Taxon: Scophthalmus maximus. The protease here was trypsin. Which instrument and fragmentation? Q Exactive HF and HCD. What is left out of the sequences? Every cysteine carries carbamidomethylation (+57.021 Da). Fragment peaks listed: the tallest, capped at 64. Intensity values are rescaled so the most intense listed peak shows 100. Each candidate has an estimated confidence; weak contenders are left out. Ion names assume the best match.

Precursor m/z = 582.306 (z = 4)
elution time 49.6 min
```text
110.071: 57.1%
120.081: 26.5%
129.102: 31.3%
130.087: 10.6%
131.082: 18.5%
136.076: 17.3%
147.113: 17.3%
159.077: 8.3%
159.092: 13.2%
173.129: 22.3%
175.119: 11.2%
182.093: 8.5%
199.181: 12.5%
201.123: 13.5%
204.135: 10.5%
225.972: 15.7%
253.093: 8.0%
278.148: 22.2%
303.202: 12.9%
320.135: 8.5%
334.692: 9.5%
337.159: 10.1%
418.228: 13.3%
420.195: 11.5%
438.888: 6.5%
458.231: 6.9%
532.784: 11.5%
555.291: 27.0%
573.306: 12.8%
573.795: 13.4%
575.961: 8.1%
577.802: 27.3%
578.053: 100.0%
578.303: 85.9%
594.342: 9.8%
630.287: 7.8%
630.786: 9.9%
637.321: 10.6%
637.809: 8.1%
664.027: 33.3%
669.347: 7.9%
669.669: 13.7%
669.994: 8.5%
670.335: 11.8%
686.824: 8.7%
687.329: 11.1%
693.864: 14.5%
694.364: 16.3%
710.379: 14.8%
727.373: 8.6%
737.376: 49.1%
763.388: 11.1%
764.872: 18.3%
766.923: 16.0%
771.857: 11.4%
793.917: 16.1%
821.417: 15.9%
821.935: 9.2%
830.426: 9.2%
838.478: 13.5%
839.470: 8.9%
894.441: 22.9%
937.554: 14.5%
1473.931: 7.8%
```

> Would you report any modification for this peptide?
Negative.

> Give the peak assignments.
  147.113 y1 +K
  204.135 y2 +G
  303.202 y3 +V
  418.228 y4 +D
  555.291 y5 +H
  278.148 y5²⁺
  334.692 y6²⁺ +I
  838.478 y8 +GL
  937.554 y9 +V
  594.342 y11²⁺ +HL
  664.027 y17³⁺
  337.159 b3 +QAH
  727.373 b19³⁺
  129.102 y1-H2O
  130.087 y1-NH3
  182.093 b2-H2O
  320.135 b3-NH3
  630.287 b10-NH3²⁺
  686.824 b11-NH3²⁺
  764.872 b13-NH3²⁺
  821.417 b14-NH3²⁺
  577.802 parent-H2O⁴⁺
  578.053 parent-NH3⁴⁺
  253.093 int HD
  110.071 imm. H
  120.081 imm. F
  159.092 imm. W
  578.303 parent-NH3⁴⁺ 13C
  630.786 b10-NH3²⁺ 13C
  687.329 b11-NH3²⁺ 13C

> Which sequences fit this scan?
* QAHPDKEWFHLVGLIHDVGK	near certain

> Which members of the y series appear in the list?
y1, y2, y3, y4, y5, y6, y8, y9, y11 and y17.

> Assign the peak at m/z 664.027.
m/z 664.027 is labelled y17³⁺, which refers to the last 17 residues (PDKEWFHLVGLIHDVGK), charge 3+.

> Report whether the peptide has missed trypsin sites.
1, on the C-terminal side of K6.

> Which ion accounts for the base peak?
The peak at m/z 578.053 is parent-NH3⁴⁺: the whole peptide after loss of ammonia.